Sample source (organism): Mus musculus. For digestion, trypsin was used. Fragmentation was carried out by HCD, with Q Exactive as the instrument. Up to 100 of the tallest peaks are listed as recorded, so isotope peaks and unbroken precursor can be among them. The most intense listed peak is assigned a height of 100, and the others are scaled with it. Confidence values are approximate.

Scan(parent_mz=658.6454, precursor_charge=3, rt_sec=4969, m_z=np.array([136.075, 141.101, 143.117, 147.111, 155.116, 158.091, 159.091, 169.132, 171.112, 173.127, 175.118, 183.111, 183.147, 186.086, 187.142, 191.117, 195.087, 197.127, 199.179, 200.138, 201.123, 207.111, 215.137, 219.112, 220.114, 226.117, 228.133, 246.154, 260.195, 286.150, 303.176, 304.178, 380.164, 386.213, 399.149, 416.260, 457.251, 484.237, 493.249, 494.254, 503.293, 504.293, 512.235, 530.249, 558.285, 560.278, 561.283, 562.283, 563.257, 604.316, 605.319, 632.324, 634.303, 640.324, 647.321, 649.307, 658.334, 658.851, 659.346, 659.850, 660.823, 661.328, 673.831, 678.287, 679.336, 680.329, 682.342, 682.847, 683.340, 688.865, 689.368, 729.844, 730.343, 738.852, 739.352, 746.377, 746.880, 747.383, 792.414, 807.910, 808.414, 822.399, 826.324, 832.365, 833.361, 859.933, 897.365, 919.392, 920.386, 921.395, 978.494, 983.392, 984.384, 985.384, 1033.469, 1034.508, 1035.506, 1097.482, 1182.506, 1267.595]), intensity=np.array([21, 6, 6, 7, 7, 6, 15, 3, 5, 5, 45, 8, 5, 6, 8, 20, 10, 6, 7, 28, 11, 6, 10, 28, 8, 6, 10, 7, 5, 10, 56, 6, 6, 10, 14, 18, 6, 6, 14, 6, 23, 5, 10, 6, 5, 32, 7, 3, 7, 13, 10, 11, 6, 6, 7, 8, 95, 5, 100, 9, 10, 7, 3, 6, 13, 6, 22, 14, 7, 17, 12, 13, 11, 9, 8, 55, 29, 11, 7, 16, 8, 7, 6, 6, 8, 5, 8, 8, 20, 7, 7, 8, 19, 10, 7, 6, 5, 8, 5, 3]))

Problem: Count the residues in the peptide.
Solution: The peptide has 16 residues.

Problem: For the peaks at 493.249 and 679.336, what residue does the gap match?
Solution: Observed difference: 186.087. Matching residue: tryptophan (W). Residue mass: 186.079.

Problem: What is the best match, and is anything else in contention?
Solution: {"HGNALWLNEREC[Trioxidation]SIQR": "probable, 90%"}

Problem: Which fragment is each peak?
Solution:
y2: 303.18
y1: 175.12
y4: 503.29
y3: 416.26
W immonium: 159.09
b5: 493.25
b6: 679.34
b2: 195.09
y2-17: 286.15
b11^2: 660.82
b7: 792.41
b11^2 isotope: 661.33
b5 isotope: 494.25
y2 isotope: 304.18
y1-17: 158.09
b4: 380.16
y4 isotope: 504.29
y9: 1182.51

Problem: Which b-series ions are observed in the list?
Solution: b2, b4, b5, b6, b7 and b11.

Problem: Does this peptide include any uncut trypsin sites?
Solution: The enzyme failed to cut after R10, giving a count of 1.